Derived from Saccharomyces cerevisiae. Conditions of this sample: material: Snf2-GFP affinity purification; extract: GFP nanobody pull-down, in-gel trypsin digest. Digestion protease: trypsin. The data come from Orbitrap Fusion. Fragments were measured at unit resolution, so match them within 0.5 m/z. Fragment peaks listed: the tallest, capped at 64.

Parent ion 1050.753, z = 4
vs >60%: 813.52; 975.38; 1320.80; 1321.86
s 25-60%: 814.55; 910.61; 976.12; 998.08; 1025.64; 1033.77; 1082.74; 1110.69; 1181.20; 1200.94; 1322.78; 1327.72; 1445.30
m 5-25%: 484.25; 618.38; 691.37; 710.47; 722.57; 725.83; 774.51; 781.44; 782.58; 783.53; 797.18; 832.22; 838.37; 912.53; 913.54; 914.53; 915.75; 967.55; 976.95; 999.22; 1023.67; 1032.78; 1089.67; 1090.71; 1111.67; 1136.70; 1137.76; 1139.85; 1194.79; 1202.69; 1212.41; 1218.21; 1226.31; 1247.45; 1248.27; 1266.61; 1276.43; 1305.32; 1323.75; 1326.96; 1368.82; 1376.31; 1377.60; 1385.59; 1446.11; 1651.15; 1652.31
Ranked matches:
* NPFNKPN[+0.9840]IETGENHN[+0.9840]GQSISNENDVKPISIEAPQFYR | 20%
* N[+0.9840]PFNKPNIETGENHN[+0.9840]GQSISNENDVKPISIEAPQFYR | 10%
* NPFN[+0.9840]KPNIETGENHN[+0.9840]GQSISNENDVKPISIEAPQFYR | 10%
Ions assigned for the first candidate: 710.47 y5, 774.51 y13++, 781.44 y6, 813.52 b7, 910.61 y7, 915.75 y24+++, 1023.67 y8, 1110.69 y9 or y19++, 1200.94 y32+++, 1218.21 y21++, 1320.80 y11, 1321.86 y11 iso1